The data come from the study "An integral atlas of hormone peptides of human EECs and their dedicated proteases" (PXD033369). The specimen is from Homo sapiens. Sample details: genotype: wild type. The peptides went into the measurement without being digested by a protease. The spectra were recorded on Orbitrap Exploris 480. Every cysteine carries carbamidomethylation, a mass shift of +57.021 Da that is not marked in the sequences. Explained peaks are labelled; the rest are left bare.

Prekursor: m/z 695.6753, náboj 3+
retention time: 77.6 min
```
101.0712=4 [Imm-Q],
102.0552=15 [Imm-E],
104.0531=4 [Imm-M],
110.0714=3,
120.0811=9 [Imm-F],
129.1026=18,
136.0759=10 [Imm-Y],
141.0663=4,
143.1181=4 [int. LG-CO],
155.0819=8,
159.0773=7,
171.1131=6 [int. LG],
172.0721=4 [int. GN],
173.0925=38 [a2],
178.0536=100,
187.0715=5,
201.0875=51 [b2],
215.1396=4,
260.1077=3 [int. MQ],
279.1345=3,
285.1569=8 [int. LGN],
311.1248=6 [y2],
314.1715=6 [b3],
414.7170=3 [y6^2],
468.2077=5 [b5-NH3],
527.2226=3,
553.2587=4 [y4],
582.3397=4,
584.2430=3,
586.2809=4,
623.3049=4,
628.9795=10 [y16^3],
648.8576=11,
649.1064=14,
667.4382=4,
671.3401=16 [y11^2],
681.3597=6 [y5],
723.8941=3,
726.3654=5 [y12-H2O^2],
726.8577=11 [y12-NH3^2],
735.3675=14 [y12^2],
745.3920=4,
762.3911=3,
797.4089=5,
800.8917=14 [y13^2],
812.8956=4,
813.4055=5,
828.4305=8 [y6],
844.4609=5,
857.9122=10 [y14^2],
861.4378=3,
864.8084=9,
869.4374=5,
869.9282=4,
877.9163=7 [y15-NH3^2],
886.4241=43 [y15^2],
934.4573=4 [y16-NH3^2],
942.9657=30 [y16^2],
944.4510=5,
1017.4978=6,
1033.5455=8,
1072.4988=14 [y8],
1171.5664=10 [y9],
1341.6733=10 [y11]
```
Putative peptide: AELGNMQGLVEDFKNKYE
How sure: 99%
PTMs: none
Bonds covered: 12 of 17
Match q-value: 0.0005
Taxon: Homo sapiens
Stretches of unproven order: A1-E2, G8-L9, E11-D12, N15-K16, Y17-E18